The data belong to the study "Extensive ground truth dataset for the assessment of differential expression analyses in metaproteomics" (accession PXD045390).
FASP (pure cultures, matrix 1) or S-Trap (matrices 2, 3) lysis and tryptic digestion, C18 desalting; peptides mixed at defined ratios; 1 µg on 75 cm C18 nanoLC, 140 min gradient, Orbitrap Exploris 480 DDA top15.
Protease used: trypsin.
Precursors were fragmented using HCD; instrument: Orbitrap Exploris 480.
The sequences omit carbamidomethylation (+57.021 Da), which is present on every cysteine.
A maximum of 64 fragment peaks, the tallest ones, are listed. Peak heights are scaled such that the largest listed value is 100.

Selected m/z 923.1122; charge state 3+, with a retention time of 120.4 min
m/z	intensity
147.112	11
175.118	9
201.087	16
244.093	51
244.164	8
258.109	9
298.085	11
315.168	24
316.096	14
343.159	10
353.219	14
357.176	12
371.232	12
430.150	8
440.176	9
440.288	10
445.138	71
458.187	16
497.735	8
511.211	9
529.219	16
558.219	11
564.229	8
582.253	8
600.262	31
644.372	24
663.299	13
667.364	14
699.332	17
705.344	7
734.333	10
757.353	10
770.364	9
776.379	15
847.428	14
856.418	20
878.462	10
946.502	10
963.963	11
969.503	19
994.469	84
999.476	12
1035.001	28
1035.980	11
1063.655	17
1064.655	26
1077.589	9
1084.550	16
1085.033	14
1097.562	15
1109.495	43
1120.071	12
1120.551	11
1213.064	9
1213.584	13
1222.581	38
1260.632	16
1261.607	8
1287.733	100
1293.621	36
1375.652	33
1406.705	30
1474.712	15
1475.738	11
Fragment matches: 175.118 y1; 667.364 y7; 994.469 y10; 497.735 y10++; 1109.495 y11; 1222.581 y12; 1293.621 y13; 1406.705 y14; 963.963 y18++; 999.476 y19++; 1035.001 y20++; 1084.550 y21++; 244.093 b3; 343.159 b4; 458.187 b5; 529.219 b6; 600.262 b7; 699.332 b8; 770.364 b9; 1474.712 b15; 440.176 b5-H2O; 511.211 b6-H2O; 582.253 b7-H2O; 315.168 a4; 258.109 int(DAA); 357.176 int(VDAA)
Rank 1: AGDVDAAVAAYEEVLALDPDDHGGAAVR (confidence 0.50); AGDVDAAVAAYEEVLAIDPDDHGGAAVR (confidence 0.50)
Observed mass: 2766.315 Da
Probably co-isolated: VGLTVDYQIVDNFYAK/2 at m/z 922.98, with 147.112 y1; 371.232 b4; 757.353 y6; 856.418 y7; 969.503 y8; 1097.562 y9; 1260.632 y10; 1375.652 y11